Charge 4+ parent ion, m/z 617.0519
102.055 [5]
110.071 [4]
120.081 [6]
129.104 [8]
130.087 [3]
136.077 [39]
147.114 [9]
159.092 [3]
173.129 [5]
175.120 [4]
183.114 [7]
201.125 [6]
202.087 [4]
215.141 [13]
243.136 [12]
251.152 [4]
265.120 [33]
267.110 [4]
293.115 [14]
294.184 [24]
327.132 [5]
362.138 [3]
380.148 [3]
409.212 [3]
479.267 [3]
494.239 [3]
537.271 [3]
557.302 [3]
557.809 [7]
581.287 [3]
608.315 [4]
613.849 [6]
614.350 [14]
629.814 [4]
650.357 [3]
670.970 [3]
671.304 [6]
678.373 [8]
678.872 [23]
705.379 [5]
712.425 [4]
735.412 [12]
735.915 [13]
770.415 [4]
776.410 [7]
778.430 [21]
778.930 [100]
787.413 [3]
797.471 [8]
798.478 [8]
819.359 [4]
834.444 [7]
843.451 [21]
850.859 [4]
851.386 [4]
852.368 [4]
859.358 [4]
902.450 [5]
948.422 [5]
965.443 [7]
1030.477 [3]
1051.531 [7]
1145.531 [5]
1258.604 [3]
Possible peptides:
  IEVIHEENNELNEN(deam)HLQDFK (confidence 0.85)
  IEVIHEENNELN(deam)ENHLQDFK (confidence 0.15)
The doubt is over which residue is modified.
Modified residues: deamidation on N14 | Chemical formula: C106H161N29O39 | Theoretical neutral mass: 2464.1506 Da | Precursor mass error: +11.3 ppm | Share of listed intensity explained: 20% | Residues the ladder does not order: I1-E2, V3-I4, H5-E10, N12-E13
Interpreted peaks (top candidate): y2 = 294.184, a2 = 215.141, b2 = 243.136, y1 = 147.114, y1-18 = 129.104, imm(F) = 120.081, y16^3+ isotope = 671.304, y9 = 1145.531, imm(E) = 102.055, y7 = 902.450, imm(H) = 110.071, y10^2+ = 629.814, y1-17 = 130.087, y16^3+ = 670.970, y4 = 537.271, y5 = 650.357, y3 = 409.212, y6 = 787.413

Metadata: Protease for the digest: trypsin. MS2 spectra: HCD, acquired on Orbitrap Fusion Lumos.